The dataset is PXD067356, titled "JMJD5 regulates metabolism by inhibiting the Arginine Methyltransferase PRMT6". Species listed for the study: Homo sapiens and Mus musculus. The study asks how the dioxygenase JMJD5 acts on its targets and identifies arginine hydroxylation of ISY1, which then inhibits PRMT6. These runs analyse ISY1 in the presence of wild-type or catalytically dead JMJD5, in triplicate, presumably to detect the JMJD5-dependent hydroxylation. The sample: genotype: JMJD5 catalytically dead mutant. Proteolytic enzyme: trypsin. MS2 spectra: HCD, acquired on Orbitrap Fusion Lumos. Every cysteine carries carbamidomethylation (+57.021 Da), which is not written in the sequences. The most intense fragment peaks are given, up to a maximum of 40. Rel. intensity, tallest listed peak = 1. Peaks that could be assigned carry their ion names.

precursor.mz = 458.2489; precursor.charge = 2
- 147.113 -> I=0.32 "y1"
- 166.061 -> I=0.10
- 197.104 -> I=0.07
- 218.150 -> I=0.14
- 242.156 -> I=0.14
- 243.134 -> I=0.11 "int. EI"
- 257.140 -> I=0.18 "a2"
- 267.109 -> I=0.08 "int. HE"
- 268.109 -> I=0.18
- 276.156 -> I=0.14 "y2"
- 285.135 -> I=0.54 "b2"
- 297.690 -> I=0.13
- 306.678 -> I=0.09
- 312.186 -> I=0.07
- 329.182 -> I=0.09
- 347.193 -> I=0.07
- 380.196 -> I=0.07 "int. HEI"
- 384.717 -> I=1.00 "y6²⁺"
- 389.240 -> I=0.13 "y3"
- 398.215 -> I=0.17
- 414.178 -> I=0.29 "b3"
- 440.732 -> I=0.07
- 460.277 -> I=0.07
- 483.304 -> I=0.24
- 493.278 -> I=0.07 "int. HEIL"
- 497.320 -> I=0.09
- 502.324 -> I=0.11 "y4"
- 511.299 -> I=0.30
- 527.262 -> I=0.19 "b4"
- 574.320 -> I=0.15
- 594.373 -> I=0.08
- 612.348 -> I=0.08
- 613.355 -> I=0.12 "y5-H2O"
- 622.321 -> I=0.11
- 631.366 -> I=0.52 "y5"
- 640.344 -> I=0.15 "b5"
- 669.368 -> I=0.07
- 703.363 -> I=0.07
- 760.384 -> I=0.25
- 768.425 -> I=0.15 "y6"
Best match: FHEILEK (0.99)
Calculated mass: 914.4862 Da
Precursor error: -3.2 ppm
Backbone bonds with an ion: 6 of 6
Residues the ladder does not order: none
Looks chimeric with: GRPSLTGENLEAK (3+), giving y2 218.150, y3 347.193, b4 398.215, y4 460.277, b5 511.299, y5 574.320, b6 612.348, b7 669.368, y6 703.363, y7 760.384